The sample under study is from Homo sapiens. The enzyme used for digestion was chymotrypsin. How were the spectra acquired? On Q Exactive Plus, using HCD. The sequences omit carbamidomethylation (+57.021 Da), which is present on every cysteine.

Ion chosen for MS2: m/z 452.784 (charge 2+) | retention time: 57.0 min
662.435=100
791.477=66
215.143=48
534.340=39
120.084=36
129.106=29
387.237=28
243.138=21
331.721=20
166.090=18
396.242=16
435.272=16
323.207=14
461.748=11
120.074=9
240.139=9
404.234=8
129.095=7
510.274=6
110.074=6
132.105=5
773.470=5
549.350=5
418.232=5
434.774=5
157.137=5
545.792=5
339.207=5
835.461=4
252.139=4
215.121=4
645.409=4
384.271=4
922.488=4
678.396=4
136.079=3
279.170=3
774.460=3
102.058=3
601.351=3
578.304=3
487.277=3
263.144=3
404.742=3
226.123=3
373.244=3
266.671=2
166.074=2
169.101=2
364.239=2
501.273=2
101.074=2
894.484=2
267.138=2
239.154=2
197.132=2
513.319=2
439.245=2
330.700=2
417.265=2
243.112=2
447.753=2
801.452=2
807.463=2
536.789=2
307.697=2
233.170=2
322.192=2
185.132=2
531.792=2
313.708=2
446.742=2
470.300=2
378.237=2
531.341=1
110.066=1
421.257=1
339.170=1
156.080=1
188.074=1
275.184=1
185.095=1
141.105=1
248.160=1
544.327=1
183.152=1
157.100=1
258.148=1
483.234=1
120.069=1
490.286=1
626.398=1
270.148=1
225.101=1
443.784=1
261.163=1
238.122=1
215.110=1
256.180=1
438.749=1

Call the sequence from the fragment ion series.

Precursor at m/z 452.784 and 2+, hence neutral mass 903.553 Da.

Take water plus a proton (19.018) as the start and read the y series from the C-terminus:
y2 279.170: +260.152 = possibly F + L/I
y3 435.272: +156.102 = R
y4 534.340: +99.068 = V
y5 662.435: +128.095 = K
y6 791.477: +129.042 = E
The whole peptide (MH+) lies 113.08 above the last y ion, matching L/I

Beginning at a proton (1.007), read the b ions from the N-terminus:
b? 470.300: +469.293 = an open gap
b? 626.398: +156.098 = R
b? 773.470: +147.072 = F
Spacing between the final b ion and MH+ minus water: 113.08 = L/I

Result: IEKVRFL, 903.554 Da (calculated). The ladders do not distinguish L from I.

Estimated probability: 99%
Labelled peaks: y5 = 662.435, y6 = 791.477, y4 = 534.340, b6++ = 387.237, y5++ = 331.721, y6++ = 396.242, y3 = 435.272, y5-NH3++ = 323.207, b6 = 773.470, y5-NH3 = 645.409, int(KVR) = 384.271, y2 = 279.170, int(EKVR) = 513.319, b4 = 470.300, b6-H2O++ = 378.237, int(KVRF) = 531.341, b5 = 626.398, precursor-H2O++ = 443.784